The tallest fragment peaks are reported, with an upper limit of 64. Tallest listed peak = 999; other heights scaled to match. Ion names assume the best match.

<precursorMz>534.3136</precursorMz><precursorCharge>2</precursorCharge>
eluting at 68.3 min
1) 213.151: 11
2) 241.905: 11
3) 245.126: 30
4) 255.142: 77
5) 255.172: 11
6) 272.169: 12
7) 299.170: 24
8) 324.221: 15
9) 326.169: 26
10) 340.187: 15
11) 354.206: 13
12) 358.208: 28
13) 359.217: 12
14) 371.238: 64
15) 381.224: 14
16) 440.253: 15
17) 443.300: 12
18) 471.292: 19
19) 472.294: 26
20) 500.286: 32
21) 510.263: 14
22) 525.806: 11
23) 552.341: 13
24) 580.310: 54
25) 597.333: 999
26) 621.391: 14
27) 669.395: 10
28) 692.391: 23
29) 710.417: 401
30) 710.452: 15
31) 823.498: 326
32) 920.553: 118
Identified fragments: {"272.169": "y2", "371.238": "y3", "500.286": "y4", "597.333": "y5", "299.170": "y5++", "710.417": "y6", "823.498": "y7", "920.553": "y8", "245.126": "b2", "358.208": "b3", "471.292": "b4", "255.142": "y2-NH3", "580.310": "y5-NH3", "443.300": "a4", "525.806": "precursor-NH3++", "326.169": "internal-PEV", "340.187": "internal-IPE"}
Leading candidate: FPIIPEVPR
Probability: 99%
Alternative assignments: nothing close
Modifications: none | Calculated monoisotopic mass: 1066.6175 Da | Precursor mass error: -4.6 ppm | Matched intensity: 91% | Source protein: Zona pellucida sperm-binding protein 3 (LOC109058300, A0A8C1GAQ5) | Measured neutral mass: 1066.613 Da | Order taken from the database: P8-R9

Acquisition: Proteolysis: trypsin. Measured on timsTOF Pro.